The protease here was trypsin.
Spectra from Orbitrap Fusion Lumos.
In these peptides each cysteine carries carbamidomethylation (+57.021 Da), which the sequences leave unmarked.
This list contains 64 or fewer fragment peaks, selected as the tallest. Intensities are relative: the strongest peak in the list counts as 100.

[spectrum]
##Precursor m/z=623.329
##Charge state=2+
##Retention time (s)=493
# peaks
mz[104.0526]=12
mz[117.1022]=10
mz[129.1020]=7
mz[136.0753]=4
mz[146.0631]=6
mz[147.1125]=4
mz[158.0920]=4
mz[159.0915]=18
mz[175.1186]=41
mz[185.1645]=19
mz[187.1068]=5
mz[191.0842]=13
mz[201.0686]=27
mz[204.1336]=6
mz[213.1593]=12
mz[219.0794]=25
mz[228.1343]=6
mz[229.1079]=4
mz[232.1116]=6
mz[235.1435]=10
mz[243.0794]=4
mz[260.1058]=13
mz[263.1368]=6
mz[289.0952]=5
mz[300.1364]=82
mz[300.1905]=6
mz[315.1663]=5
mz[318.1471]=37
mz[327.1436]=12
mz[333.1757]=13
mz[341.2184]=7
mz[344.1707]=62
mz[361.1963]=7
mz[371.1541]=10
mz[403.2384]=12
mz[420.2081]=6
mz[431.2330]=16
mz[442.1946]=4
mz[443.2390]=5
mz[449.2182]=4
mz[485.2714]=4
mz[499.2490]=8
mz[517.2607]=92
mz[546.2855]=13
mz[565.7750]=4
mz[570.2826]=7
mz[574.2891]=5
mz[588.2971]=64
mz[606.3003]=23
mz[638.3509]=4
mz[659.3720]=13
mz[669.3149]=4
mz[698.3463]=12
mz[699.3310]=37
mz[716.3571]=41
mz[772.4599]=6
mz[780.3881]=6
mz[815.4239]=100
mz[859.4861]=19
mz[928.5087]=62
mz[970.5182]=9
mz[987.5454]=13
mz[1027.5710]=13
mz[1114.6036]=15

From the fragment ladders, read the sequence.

The precursor m/z of 623.329 at charge 2+ translates to a neutral mass of 1244.643 Da.

y series, C-terminal residue first, counted from water plus a proton (19.018):
y1 147.1125: +128.0947 = K
y 333.1757: +186.0632 = possibly W, or A + D, or E + G (order not shown)
y 420.2081: +87.0324 = S
y 517.2607: +97.0526 = P
y 588.2971: +71.0364 = A
y 716.3571: +128.0600 = Q
y 815.4239: +99.0668 = V
y 928.5087: +113.0848 = L/I
y 1027.5710: +99.0623 = V
y 1114.6036: +87.0326 = S
The gap from the last y ion to the whole peptide (MH+) is 131.05, which corresponds to M

b series, read from the N-terminus, starting from a proton (1.007):
b2 219.0794: +218.0721 = possibly A + M(+15.99), or M + S (order not shown)
b3 318.1471: +99.0677 = V
b4 431.2330: +113.0859 = L/I

Result: MSVLVQAPS<186.0632>K, incomplete where a mass is shown. I and L are not distinguished.

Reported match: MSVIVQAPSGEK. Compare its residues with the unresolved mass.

- GE: calculated 186.064, observed 186.0632
Calculated mass 1244.643 Da; observed 1244.643 Da.

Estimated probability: 98%
Assigned peaks: immonium M = 104.05 | y1-H2O = 129.10 | y1 = 147.11 | internal VI-CO = 185.16 | internal SV = 187.11 | a2 = 191.08 | b2-H2O = 201.07 | internal VI = 213.16 | b2 = 219.08 | internal VQ = 228.13 | b3-H2O = 300.14 | internal SVI = 300.19 | y3-H2O = 315.17 | b3 = 318.15 | y3 = 333.18 | internal IVQ = 341.22 | internal PSGE = 371.15 | a4 = 403.24 | y4 = 420.21 | b4 = 431.23 | y5-H2O = 499.25 | y5 = 517.26 | y6-H2O = 570.28 | y6 = 588.30 | y7-H2O = 698.35 | y7-NH3 = 699.33 | y7 = 716.36 | y8 = 815.42 | y9 = 928.51 | y10 = 1027.57 | y11 = 1114.60